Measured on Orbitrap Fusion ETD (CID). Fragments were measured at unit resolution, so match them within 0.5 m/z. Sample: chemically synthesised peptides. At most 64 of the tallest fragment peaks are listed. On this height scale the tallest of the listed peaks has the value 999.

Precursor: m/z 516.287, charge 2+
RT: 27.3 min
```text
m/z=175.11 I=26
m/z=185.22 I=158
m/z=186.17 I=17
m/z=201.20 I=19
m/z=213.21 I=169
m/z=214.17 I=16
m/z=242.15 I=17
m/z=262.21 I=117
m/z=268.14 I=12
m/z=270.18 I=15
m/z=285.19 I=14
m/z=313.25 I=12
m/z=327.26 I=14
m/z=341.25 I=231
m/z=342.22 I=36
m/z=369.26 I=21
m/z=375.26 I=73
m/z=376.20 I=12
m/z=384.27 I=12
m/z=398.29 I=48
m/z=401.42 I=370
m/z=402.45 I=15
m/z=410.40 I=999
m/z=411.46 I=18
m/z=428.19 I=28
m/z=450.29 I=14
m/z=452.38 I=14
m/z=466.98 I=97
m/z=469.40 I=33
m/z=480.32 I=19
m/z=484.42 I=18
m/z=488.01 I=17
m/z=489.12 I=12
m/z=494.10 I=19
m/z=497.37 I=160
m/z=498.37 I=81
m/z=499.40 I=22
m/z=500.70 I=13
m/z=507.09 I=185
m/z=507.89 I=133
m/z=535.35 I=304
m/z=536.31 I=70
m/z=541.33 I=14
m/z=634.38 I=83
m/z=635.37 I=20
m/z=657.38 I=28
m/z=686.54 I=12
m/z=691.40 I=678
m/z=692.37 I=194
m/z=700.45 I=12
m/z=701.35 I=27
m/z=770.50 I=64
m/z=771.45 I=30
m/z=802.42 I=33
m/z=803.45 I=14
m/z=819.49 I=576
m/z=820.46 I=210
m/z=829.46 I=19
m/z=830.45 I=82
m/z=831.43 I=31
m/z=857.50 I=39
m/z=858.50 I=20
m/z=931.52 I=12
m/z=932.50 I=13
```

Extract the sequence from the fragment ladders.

Given a precursor m/z of 516.287 and a charge of 2+, the neutral mass equals 1030.559 Da.

y ladder, read from the C-terminal end, beginning with water plus a proton (19.018):
y1 175.11: +156.09 = R
y2 262.21: +87.10 = S
y3 375.26: +113.05 = L/I
y4 535.35: +160.09 = C(+57.02)
y5 634.38: +99.03 = V
y6 691.40: +57.02 = G
y7 819.49: +128.09 = K/Q
Mass difference, last y ion to MH+: 212.08 = maybe D + P, or L/I + V; order not shown

b series (read from the N-terminus; start 1.007, a proton):
b2 213.21: +212.20 = maybe D + P, or L/I + V; order not shown
b3 341.25: +128.04 = K/Q
b4 398.29: +57.04 = G
b5 497.37: +99.08 = V
b6 657.38: +160.01 = C(+57.02)
b7 770.50: +113.12 = L/I
b8 857.50: +87.00 = S
Final b -> MH+ less water: 156.06 = R

That gives <gap 212.20>(K/Q)GVC(+57.02)LSR; these steps do not settle the rest. L = Leu or Ile.

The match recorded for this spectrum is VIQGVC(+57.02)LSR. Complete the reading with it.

212.20 = VI (calculated 212.152)
The peptide's calculated mass is 1030.559 Da.

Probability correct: 0.99
Interpreted peaks: 175.11 = y1, 262.21 = y2, 375.26 = y3, 535.35 = y4, 634.38 = y5, 691.40 = y6, 819.49 = y7, 410.40 = y7++, 466.98 = y8++, 213.21 = b2, 341.25 = b3, 398.29 = b4, 497.37 = b5, 657.38 = b6, 770.50 = b7, 857.50 = b8, 802.42 = y7-NH3, 401.42 = y7-H2O++, 185.22 = a2, 469.40 = a5, 507.09 = precursor-H2O++, 376.20 = y3 isotope, 536.31 = y4 isotope, 635.37 = y5 isotope, 692.37 = y6 isotope, 771.45 = b7 isotope, 803.45 = y7-NH3 isotope, 820.46 = y7 isotope, 858.50 = b8 isotope